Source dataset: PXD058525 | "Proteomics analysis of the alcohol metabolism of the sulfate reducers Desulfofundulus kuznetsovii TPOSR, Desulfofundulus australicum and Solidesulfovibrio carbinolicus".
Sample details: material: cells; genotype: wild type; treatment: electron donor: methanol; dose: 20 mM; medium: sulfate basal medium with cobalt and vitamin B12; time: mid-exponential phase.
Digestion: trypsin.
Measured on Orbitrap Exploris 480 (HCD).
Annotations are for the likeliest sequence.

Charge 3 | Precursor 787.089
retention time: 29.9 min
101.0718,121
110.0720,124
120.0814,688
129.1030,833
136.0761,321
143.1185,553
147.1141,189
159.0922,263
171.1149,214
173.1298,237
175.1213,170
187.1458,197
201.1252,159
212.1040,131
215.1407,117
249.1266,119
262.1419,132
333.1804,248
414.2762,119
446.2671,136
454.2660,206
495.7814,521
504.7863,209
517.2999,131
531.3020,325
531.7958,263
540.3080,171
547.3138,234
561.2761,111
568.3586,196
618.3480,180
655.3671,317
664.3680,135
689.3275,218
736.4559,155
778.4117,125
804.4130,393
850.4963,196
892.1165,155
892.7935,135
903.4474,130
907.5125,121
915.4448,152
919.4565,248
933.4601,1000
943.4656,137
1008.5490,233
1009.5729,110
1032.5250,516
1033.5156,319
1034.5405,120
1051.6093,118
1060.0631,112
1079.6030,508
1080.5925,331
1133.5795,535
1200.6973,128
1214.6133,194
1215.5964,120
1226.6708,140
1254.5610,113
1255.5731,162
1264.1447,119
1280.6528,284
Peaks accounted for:
147.11	y1
262.14	y2
333.18	y3
446.27	y4
547.31	y5
618.35	y6
804.41	y8
933.46	y9
1032.53	y10
1133.58	y11
1280.65	y12
171.11	b2
568.36	b5
736.46	b7
850.50	b8
907.51	b9
454.27	b9++
1008.55	b10
504.79	b10++
1079.60	b11
540.31	b11++
1226.67	b12
664.37	b13++
778.41	b15++
129.10	y1-H2O
915.44	y9-H2O
495.78	b10-H2O++
531.30	b11-H2O++
531.80	b11-NH3++
655.37	b13-H2O++
143.12	a2
1051.61	a11
173.13	int TV-CO
187.15	int TI-CO
201.13	int TV
215.14	int TI
249.13	int FT
101.07	imm(Q)
120.08	imm(F)
Candidate sequences:
  LGLRQPANGTAFTVEDAATIADK (confidence 99%)
Elemental formula: C102H167N29O35 | Observed mass: 2358.245 Da